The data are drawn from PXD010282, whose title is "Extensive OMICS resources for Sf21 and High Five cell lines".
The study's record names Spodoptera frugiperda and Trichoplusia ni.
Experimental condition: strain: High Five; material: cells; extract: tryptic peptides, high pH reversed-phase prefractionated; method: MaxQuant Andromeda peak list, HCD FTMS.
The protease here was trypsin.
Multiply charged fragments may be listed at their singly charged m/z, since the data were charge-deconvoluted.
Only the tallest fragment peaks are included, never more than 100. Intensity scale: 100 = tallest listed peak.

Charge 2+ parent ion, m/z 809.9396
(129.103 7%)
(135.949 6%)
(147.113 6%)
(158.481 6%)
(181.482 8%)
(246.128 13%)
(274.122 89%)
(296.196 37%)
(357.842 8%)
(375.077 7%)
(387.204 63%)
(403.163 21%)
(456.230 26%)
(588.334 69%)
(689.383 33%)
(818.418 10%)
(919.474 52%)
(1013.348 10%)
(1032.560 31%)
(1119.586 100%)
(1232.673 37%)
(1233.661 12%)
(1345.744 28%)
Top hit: IC[Carbamidomethyl]LLSLTETPSGLSK
Chance of being right: 99%
PTMs: carbamidomethylation on C2
Formula: C70H123N17O24S
Monoisotopic mass: 1617.8648 Da
Error: -0.1 ppm
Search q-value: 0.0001
Species: Trichoplusia ni
Precursor neutral mass: 1617.865 Da
Stretches of unproven order: I1-C2, P10-S14
Peaks accounted for:
147.11: y1
588.33: y6
689.38: y7
818.42: y8
919.47: y9
1032.56: y10
1119.59: y11
1232.67: y12
1345.74: y13
274.12: b2
387.20: b3
129.10: y1-H2O
246.13: a2